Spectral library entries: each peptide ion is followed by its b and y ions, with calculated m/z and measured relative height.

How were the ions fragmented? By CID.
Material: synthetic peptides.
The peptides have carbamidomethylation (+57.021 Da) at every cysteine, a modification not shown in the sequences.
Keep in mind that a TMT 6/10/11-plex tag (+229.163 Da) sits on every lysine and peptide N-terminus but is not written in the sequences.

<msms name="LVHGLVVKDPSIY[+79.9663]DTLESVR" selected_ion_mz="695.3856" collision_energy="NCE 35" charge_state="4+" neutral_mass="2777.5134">
<mz>290.194 318.705 343.254 361.219 375.247 424.781 435.632 442.323 474.316 490.262 506.325 531.729 535.336 579.382 588.271 603.346 611.306 631.787 636.403 644.329 652.945 654.041 677.352 680.313 704.394 710.458 715.047 726.065 734.054 737.827 749.487 758.984 763.760 802.500 806.774 812.763 819.421 835.785 848.556 859.042 868.808 916.456 947.624 965.990 1015.524 1062.450 1072.066 1100.577 1175.534 1262.566 1359.619</mz>
<height>9.0 17.0 4.0 10.0 19.0 12.0 6.0 11.0 100.0 10.0 3.0 1.0 3.0 6.0 8.0 8.0 3.0 5.0 6.0 4.0 12.0 4.0 14.0 17.0 7.0 52.0 3.0 5.0 4.0 2.0 6.0 1.0 1.0 6.0 3.0 1.0 3.0 1.0 3.0 3.0 2.0 15.0 1.0 19.0 15.0 6.0 2.0 4.0 2.0 2.0 15.0</height>
<label>"b3++" "b4++" "b1" "y3" "b5++" "b6++" "b8+++" "b2" "b7++" "y4" "b10+++" "y8++" "b11+++" "b3" "y9++" "y5" "y13+++" "y10++" "b4" "y14+++" "b8++" "b13+++" "y15+++" "y11++" "y6" "b9++" "y16+++" "b15+++" "y17+++" "y12++" "b5" "b10++" "b16+++" "b11++" "b17+++" "y19+++" "y7" "b18+++" "b6" "b12++" "b19+++" "y13++" "b7" "y14++" "y15++" "y8" "y16++" "y17++" "y9" "y10" "y11"</label>
</msms>

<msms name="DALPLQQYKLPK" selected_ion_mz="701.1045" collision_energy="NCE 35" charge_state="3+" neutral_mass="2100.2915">
<mz>345.197 376.276 416.234 472.339 473.328 529.318 553.871 586.413 617.900 626.371 681.929 738.471 739.455 758.450 786.997 814.992 843.540 863.519 867.514 879.058 943.670 995.572 1106.734 1158.636 1234.792 1475.935 1628.978</mz>
<height>10.0 20.0 16.0 19.0 58.0 51.0 10.0 12.0 13.0 4.0 14.0 7.0 9.0 62.0 100.0 35.0 4.0 2.0 7.0 12.0 10.0 4.0 9.0 4.0 3.0 3.0 1.0</height>
<label>"b1" "y1" "b2" "y4++" "y2" "b3" "y5++" "y3" "y6++" "b4" "y7++" "y8++" "b5" "b9++" "y9++" "b10++" "y10++" "b11++" "b6" "y11++" "y4" "b7" "y5" "b8" "y6" "y8" "b10"</label>
</msms>

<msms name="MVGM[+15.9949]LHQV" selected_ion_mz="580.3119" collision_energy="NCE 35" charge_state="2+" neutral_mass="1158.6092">
<mz>246.145 361.211 383.204 400.210 457.743 460.279 517.301 521.772 664.336 700.345 777.420 799.413 914.479</mz>
<height>4.0 1.0 6.0 2.0 24.0 2.0 1.0 100.0 4.0 1.0 17.0 2.0 16.0</height>
<label>"y2" "b1" "y3" "y7++" "b6++" "b2" "b3" "b7++" "b4" "y6" "b5" "y7" "b6"</label>
</msms>